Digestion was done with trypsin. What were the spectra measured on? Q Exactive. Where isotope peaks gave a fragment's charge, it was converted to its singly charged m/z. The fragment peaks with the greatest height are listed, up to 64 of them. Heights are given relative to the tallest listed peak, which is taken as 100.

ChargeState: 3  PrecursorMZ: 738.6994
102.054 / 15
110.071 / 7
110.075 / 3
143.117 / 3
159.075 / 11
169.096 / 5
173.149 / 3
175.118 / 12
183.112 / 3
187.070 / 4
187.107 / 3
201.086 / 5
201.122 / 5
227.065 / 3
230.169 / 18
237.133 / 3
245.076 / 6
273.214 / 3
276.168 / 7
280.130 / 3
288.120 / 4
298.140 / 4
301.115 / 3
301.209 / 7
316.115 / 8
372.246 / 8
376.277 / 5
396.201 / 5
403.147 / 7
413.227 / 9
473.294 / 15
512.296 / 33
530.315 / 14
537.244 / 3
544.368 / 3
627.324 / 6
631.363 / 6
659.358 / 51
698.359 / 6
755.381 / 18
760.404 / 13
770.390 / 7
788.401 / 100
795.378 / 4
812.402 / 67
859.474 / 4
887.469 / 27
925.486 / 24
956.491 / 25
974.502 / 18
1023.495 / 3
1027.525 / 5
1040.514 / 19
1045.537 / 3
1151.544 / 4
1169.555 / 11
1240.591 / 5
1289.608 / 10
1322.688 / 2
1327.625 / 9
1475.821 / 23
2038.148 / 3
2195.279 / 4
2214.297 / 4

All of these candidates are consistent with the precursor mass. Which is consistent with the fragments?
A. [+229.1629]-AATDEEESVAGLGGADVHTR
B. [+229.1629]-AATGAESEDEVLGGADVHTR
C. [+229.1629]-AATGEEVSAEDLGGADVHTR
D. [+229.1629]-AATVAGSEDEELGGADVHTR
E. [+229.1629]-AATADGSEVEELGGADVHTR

C, [+229.1629]-AATGEEVSAEDLGGADVHTR.

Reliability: 0.99
Peak identities:
| m/z | ion |
|---|---|
| 102.05 | E immonium |
| 110.07 | H immonium |
| 159.08 | int TG |
| 169.10 | int VS-18 |
| 175.12 | y1 |
| 187.07 | int GE |
| 187.11 | int VS |
| 201.09 | int AE |
| 227.07 | int ED-18 |
| 230.17 | cleaved tag |
| 237.13 | int VH |
| 245.08 | int ED |
| 273.21 | a1 |
| 276.17 | y2 |
| 288.12 | int TGE |
| 301.12 | int GGAD |
| 301.21 | b1 |
| 316.12 | int GEE |
| 372.25 | b2 |
| 396.20 | y3-17 |
| 403.15 | int SAED |
| 413.23 | y3 |
| 473.29 | b3 |
| 512.30 | y4 |
| 530.32 | b4 |
| 627.32 | y5 |
| 631.36 | a5 |
| 659.36 | b5 |
| 698.36 | y6 |
| 755.38 | y7 |
| 760.40 | a6 |
| 770.39 | b6-18 |
| 788.40 | b6 |
| 795.38 | y8-17 |
| 812.40 | y8 |
| 859.47 | a7 |
| 887.47 | b7 |
| 925.49 | y9 |
| 956.49 | b8-18 |
| 974.50 | b8 |
| 1023.50 | y10-17 |
| 1027.53 | b9-18 |
| 1040.51 | y10 |
| 1045.54 | b9 |
| 1151.54 | y11-18 |
| 1169.56 | y11 |
| 1240.59 | y12 |
| 1289.61 | b11 |
| 1327.63 | y13 |